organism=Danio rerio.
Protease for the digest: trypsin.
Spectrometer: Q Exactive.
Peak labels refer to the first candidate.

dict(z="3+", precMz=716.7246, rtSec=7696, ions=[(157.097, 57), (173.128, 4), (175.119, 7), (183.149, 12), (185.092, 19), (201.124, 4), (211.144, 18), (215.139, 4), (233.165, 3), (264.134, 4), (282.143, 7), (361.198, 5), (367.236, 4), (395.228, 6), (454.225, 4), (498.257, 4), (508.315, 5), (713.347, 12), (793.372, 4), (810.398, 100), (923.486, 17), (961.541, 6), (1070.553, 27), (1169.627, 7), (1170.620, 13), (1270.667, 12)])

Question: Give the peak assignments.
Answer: a2 at 157.097; internal-TV-CO at 173.128; y1 at 175.119; internal-PL-CO at 183.149; b2 at 185.092; internal-TV at 201.124; internal-PL at 211.144; internal-LT at 215.139; b3-H2O at 264.134; b3 at 282.143; y2 at 361.198; a4 at 367.236; b4 at 395.228; y3 at 498.257; b5 at 508.315; y5 at 713.347; y6-NH3 at 793.372; y6 at 810.398; y7 at 923.486; b10-H2O at 961.541; y8 at 1070.553; y9 at 1169.627; y10 at 1270.667

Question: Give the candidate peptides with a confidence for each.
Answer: SPPLLEGALTVFLPSQHWR [99%]

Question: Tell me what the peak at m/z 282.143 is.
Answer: m/z 282.143 represents b3, namely the first 3 residues (SPP), charge 1+.

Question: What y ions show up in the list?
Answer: y1, y2, y3, y5, y6, y7, y8, y9 and y10.

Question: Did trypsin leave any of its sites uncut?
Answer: None.

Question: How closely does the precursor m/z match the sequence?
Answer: The theoretical value, m/z 716.7249, yields a relative error of -0.4 ppm.